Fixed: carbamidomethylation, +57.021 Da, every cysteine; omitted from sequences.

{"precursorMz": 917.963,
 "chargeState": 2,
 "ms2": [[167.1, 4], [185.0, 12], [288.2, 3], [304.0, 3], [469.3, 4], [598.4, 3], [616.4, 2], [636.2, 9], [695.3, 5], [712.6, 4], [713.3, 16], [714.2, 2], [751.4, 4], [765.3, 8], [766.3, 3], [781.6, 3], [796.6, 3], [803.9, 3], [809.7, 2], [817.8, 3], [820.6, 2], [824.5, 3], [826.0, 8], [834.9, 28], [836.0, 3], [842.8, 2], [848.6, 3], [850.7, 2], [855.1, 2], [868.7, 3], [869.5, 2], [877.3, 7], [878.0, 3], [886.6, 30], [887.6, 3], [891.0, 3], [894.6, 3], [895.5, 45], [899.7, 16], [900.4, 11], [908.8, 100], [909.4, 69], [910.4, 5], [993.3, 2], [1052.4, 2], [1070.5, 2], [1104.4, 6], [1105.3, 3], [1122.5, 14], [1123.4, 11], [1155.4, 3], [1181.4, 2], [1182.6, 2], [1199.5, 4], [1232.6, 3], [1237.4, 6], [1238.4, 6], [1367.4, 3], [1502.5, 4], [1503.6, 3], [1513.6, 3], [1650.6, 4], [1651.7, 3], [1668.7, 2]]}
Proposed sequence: R[Label:13C(6)15N(4)]R[Label:13C(6)15N(4)]K[Label:13C(6)15N(2)]EDEVEEWQHR[Label:13C(6)15N(4)]
P(correct): 99%
Modifications: a heavy SILAC label on R1, a heavy SILAC label on R2, a heavy SILAC label on K3 and a heavy SILAC label on R13
Species: Homo sapiens
Residues the ladder does not order: V7-E8, W10-Q11
Explained peaks: 167.1 = y1-H2O, 185.0 = y1, 304.0 = y2-H2O, 469.3 = b3, 598.4 = b4, 636.2 = y4, 695.3 = b5-H2O, 713.3 = b5, 714.2 = b5 13C, 765.3 = y5, 766.3 = y5 13C, 824.5 = b6-H2O, 826.0 = b12++ or y12-H2O++, 834.9 = y12++, 877.3 = y6-NH3, 908.8 = precursor-H2O++, 993.3 = y7, 1052.4 = b8-H2O, 1070.5 = b8, 1104.4 = y8-H2O, 1105.3 = y8-H2O 13C, 1122.5 = y8, 1123.4 = y8 13C, 1181.4 = b9-H2O, 1182.6 = b9-NH3, 1199.5 = b9, 1237.4 = y9, 1502.5 = y11, 1503.6 = y11 13C, 1513.6 = b11, 1668.7 = y12

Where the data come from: Organism(s): Homo sapiens. The instrument was Orbitrap Fusion. Fragment masses are of low resolution, good to about 0.5 m/z.